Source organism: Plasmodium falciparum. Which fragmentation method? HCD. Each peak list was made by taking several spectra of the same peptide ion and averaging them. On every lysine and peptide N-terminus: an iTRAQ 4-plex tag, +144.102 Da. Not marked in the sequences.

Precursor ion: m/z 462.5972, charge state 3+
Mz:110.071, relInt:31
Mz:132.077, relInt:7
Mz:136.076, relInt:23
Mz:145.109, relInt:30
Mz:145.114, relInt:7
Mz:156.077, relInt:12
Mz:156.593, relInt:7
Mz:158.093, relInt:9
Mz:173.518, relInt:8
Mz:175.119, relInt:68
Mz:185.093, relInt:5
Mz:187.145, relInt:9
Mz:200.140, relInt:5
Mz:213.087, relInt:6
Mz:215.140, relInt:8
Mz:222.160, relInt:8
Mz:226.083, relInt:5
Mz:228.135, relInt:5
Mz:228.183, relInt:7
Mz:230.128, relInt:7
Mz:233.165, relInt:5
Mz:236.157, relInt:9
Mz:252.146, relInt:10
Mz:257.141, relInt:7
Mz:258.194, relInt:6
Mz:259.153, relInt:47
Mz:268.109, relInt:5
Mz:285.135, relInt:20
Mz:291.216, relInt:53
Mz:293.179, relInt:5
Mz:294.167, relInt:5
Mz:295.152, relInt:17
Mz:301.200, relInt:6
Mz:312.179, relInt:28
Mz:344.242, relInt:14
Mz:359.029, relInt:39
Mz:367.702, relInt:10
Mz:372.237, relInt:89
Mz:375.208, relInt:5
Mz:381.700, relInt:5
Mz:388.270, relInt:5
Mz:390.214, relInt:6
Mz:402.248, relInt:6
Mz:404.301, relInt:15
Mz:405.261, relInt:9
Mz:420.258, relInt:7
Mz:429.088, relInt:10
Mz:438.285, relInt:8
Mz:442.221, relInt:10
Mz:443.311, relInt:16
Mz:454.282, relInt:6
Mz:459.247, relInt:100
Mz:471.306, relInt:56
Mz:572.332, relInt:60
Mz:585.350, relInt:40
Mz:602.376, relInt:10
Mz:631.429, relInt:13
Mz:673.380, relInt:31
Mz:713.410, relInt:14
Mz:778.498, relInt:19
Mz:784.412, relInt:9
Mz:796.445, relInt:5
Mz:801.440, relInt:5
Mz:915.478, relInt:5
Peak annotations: y1 +R (175.119), y2 +H (312.179), y2^2 (156.593), y3 +F (459.247), y3^2 (230.128), y4 +I (572.332), y5 +T (673.380), y6 +Q (801.440), y7 +N (915.478), b1 +N (259.153), b2 +L (372.237), b3 +V (471.306), b4 +N (585.350), b5 +Q (713.410), y1-17 (158.093), y2-18 (294.167), y2-17 (295.152), y3-17 (442.221), y6-17 (784.412), b3-17 (454.282), b6-18 (796.445), a2 (344.242), a3 (443.311), int(TI-28) (187.145), int(TI) (215.140), int(FH-28) (257.141), int(FH) (285.135), immonium H (110.071), whole tag (145.109)
Ranking:
  NLVNQTIFHR	very high, 99%
Modifications: only the fixed ones
Intensity explained: 67%
Backbone bonds with an ion: 9 of 9
Residues whose order the peaks leave open: none